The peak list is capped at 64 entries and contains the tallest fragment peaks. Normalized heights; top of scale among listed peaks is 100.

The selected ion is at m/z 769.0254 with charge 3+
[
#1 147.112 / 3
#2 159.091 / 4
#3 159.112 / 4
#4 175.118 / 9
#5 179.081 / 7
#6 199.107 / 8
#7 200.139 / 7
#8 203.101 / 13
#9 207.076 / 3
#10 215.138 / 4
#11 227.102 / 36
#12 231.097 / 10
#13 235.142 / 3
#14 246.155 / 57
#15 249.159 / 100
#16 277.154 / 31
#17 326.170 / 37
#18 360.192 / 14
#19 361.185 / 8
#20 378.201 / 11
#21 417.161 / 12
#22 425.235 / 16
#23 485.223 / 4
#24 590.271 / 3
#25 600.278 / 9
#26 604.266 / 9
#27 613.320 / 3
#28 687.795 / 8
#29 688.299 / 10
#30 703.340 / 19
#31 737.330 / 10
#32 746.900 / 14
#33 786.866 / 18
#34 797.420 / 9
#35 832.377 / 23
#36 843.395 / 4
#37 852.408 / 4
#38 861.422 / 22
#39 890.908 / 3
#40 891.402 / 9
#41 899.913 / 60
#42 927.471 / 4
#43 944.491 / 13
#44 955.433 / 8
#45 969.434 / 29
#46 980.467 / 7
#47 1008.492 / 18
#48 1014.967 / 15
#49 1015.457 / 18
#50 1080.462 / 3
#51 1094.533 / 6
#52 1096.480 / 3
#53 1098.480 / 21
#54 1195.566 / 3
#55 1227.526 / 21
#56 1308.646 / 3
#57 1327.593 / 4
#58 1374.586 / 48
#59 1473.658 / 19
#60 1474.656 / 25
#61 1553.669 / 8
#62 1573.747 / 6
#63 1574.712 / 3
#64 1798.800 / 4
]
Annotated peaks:
175.118	y(1) +R
246.155	y(2) +A
361.185	y(3) +D
604.266	y(5) +NE
703.340	y(6) +V
832.377	y(7) +E
969.434	y(8) +H
485.223	y(8)++
1098.480	y(9) +E
1227.526	y(10) +E
1374.586	y(11) +F
687.795	y(11)++
1473.658	y(12) +V
737.330	y(12)++
786.866	y(13)++ +V
1798.800	y(15) +PE
899.913	y(15)++
1014.967	y(17)++ +TE
277.154	b(2) +YI
378.201	b(3) +T
1080.462	y(9)-H2O
890.908	y(15)-H2O++
891.402	y(15)-NH3++
955.433	y(16)-H2O++
360.192	b(3)-H2O
249.159	a(2)
199.107	int. EP-CO
203.101	int. TE-CO
215.138	int. IT
227.102	int. EP
231.097	int. TE
326.170	int. PEV
425.235	int. PEVV
688.299	y(11)++ 13C
1474.656	y(12) 13C
Interpretation: YITEPEVVFEEHEVNEDAR (secure, 99%)
Modifications: none; Formula: C101H149N25O37; Share of listed intensity explained: 78%; Backbone bonds with an ion: 15 of 18; Protein: G-rich sequence factor 1 (Grsf1, A0A8I6G4I5); Position in protein: 494-512; Precursor neutral mass: 2304.054 Da; Residues the ladder does not order: Y1-I2, P5-E6, N15-E16

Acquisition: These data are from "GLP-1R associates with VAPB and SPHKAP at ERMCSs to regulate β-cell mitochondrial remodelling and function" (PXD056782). The sample was prepared from Rattus norvegicus. Sample conditions: material: beta cell line (insulinoma cells); extract: anti-FLAG co-immunoprecipitate, on-bead tryptic digest. enzyme=trypsin. Instrument: Q Exactive; fragmentation: HCD.